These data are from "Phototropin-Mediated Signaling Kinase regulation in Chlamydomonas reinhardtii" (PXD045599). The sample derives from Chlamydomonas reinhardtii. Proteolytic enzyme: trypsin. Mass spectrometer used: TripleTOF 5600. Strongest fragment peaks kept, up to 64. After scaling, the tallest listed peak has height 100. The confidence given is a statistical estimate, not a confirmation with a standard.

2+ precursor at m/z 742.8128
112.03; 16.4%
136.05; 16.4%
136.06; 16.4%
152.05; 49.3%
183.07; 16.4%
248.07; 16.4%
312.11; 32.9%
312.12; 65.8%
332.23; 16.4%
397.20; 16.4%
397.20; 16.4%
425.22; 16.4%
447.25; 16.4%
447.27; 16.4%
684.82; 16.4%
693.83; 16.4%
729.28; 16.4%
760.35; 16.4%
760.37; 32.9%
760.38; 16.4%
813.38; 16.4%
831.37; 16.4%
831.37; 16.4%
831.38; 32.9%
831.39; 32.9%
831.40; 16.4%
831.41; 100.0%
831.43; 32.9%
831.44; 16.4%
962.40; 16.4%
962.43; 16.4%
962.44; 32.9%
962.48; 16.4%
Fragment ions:
- 332.23: y3 +GKK
- 447.25: y4 +D
- 729.28: y6 +S[Phospho]D
- 312.12: b3 +[Gln->pyro-Glu]-QAE
- 760.35: y7-98
- 831.38: y8-98
- 962.43: y9-98
Sequence: [Gln->pyro-Glu]-QAELMAES[Phospho]DDGKK
Confidence: near certain, 99%
Modified residues: cyclisation to pyroglutamate on the N-terminus and phosphorylation on S8; Calculated monoisotopic mass: 1483.5902 Da; Precursor error: +14.0 ppm; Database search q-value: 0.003; Source protein: ATP-dependent Clp protease proteolytic subunit (CHLRE_12g500950v5, A8IJ60); Residues: 323-335; Measured neutral mass: 1483.611 Da; Residues the ladder does not order: Q1-E3, L4-E7, S8-D9, G11-K13